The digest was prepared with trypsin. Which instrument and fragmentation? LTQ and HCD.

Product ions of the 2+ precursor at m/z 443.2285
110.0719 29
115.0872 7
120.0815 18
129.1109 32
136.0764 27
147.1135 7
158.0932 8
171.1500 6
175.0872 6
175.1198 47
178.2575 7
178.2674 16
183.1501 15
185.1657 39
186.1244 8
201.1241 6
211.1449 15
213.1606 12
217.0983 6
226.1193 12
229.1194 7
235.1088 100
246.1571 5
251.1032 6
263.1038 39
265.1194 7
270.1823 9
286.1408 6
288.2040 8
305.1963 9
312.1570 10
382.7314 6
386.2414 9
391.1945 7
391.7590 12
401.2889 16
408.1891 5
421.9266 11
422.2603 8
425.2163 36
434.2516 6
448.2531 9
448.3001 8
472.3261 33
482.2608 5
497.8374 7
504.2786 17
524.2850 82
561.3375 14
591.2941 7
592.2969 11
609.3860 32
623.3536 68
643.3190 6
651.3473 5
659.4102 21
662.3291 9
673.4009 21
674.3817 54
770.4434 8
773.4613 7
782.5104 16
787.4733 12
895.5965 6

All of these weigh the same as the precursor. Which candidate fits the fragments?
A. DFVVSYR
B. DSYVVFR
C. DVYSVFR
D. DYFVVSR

Candidate A. The counts of b and y ions that match are 5 for A, 1 for B, 1 for C and 1 for D.

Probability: 90%
Fragment annotation: 175.1198 is y1 +R, 425.2163 is y3 +SY, 524.2850 is y4 +V, 623.3536 is y5 +V, 263.1038 is b2 +DF, 158.0932 is y1-17, 408.1891 is y3-17, 235.1088 is a2, 120.0815 is immonium F, 136.0764 is immonium Y